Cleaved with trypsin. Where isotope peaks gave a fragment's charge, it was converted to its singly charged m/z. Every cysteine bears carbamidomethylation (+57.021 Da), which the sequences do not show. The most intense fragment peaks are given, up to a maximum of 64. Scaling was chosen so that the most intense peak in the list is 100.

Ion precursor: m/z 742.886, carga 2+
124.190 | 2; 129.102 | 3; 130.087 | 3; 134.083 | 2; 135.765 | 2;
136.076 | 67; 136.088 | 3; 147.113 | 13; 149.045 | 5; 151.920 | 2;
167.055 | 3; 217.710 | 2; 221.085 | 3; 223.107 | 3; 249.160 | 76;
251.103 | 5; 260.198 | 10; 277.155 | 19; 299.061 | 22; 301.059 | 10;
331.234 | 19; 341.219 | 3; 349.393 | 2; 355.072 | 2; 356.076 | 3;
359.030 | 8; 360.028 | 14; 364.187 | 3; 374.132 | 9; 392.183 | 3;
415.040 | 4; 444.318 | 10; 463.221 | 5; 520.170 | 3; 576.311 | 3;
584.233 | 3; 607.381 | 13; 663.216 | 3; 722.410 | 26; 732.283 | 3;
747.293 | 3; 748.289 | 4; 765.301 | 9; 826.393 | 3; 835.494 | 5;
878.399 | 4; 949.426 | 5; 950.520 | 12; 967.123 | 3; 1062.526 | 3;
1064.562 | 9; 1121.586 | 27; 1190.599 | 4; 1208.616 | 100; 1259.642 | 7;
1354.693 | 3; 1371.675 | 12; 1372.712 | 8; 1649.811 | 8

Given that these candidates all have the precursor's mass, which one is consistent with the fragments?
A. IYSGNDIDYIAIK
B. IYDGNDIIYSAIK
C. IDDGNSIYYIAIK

A: IYSGNDIDYIAIK.

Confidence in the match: 99%
Assigned peaks:
* 129.102 = y1-H2O
* 130.087 = y1-NH3
* 136.076 = Imm-Y
* 147.113 = y1
* 223.107 = int. YS-CO
* 249.160 = a2
* 251.103 = int. YS
* 260.198 = y2
* 277.155 = b2
* 331.234 = y3
* 364.187 = b3
* 374.132 = int. SGND
* 392.183 = int. IDY
* 444.318 = y4
* 463.221 = int. DYIA
* 607.381 = y5
* 722.410 = y6
* 835.494 = y7
* 950.520 = y8
* 1064.562 = y9
* 1121.586 = y10
* 1190.599 = y11-H2O
* 1208.616 = y11
* 1371.675 = y12